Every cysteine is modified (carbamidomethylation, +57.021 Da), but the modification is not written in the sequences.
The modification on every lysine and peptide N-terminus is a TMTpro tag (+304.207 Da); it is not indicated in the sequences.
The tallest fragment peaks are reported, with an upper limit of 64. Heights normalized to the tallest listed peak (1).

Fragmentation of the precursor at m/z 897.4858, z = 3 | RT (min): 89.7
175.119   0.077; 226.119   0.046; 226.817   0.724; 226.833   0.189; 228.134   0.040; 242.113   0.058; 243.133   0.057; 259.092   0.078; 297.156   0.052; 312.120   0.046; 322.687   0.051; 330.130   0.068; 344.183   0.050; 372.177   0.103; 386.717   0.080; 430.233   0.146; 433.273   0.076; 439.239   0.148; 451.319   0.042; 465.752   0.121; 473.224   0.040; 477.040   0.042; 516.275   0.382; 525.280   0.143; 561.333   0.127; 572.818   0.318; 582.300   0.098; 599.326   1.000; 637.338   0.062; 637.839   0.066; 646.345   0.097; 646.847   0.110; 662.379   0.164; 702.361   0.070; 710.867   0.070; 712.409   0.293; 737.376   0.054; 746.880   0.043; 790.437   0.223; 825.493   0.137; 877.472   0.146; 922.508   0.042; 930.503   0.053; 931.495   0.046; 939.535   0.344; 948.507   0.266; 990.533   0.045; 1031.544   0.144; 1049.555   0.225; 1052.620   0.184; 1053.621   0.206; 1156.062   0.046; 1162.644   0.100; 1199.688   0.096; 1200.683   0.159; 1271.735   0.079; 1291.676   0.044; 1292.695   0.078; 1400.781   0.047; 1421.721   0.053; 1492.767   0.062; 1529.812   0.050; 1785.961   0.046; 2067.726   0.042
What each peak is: y1 175.119 | y5 599.326 | y6 712.409 | y7 825.493 | y8 939.535 | y9 1052.620 | y10 1199.688 | b1 433.273 | b2 561.333 | b3 662.379 | b4 790.437 | b5 877.472 | b6 948.507 | b7 1049.555 | b8 1162.644 | b9 1291.676 | y5-NH3 582.300 | y8-NH3 922.508 | b6-H2O 930.503 | b7-H2O 1031.544 | PQ internal 226.119 | IN internal 228.134 | LE internal 243.133 | EE internal 259.092 | PQA internal 297.156 | EEA-H2O internal 312.120 | EEA internal 330.130 | TLE internal 344.183 | LEE internal 372.177 | TLEE internal 473.224 | y9 isotope 1053.621
Peptide call: QQTQSATLEEAFINLLPQAQR
ID confidence: confident, 99%
Formula: C111[13C]7H193N31[15N]2O38; Precursor error: -0.2 ppm; Intensity explained: 55%; Cleavages seen: 16 of 20; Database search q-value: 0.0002; Order not shown by the fragments: E10-A11, P17-Q20

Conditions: Proteolytic enzyme: trypsin. Which instrument? Orbitrap Fusion Lumos.